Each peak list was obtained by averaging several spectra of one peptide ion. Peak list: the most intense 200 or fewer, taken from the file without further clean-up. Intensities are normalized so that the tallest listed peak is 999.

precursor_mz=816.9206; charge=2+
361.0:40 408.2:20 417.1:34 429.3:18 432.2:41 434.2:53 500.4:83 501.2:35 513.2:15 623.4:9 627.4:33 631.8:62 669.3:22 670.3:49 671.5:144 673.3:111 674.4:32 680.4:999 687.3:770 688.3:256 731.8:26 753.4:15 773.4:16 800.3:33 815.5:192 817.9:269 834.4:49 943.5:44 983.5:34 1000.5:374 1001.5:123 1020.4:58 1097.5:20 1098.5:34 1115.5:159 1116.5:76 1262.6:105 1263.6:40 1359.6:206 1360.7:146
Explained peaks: 432.2: y4; 687.3: y7; 408.2: y8++; 943.5: y9; 1000.5: y10; 1115.5: y11; 1262.6: y12; 631.8: y12++; 1359.6: y13; 680.4: y13++; 669.3: y7-H2O; 670.3: y7-NH3; 983.5: y10-NH3; 1097.5: y11-H2O; 1098.5: y11-NH3; 671.5: y13-H2O++; 800.3: b8-H2O; 673.3: b14++ or b7-NH3; 688.3: y7 isotope; 1001.5: y10 isotope; 1116.5: y11 isotope; 1263.6: y12 isotope; 1360.7: y13 isotope
ID: ATTPFDGQKPGTSGLR
Probability: 0.99
Competing matches: none close
Formula: C70H113N21O24
Monoisotopic mass: 1631.8267 Da
Intensity explained: 80%
Taxon: Zea mays
Order not shown by the fragments: A1-T3, P10-T12, S13-R16

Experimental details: Source organism: Zea mays. The technique used to fragment the peptides was HCD. Fragment m/z values are accurate only to about 0.5.